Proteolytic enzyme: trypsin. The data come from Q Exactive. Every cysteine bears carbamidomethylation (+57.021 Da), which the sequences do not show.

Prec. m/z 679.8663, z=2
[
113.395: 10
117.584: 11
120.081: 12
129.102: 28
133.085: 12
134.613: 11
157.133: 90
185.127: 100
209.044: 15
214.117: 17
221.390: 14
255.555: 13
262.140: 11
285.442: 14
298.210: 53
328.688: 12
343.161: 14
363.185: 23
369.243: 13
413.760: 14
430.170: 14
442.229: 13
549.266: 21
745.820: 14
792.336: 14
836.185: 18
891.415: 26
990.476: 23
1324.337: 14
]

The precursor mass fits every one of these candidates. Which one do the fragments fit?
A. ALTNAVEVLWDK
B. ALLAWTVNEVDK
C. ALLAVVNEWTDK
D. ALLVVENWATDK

C, ALLAVVNEWTDK. How many b and y ions does each candidate match? 2 for A, 5 for B, 8 for C and 4 for D.

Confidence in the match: 0.99
Ions assigned: 129.102 = y1-H2O, 157.133 = a2, 185.127 = b2, 214.117 = internal VN, 262.140 = y2, 298.210 = b3, 343.161 = internal VNE, 363.185 = y3, 369.243 = b4, 430.170 = internal NEW, 442.229 = internal VVNE, 549.266 = y4, 792.336 = y6, 891.415 = y7, 990.476 = y8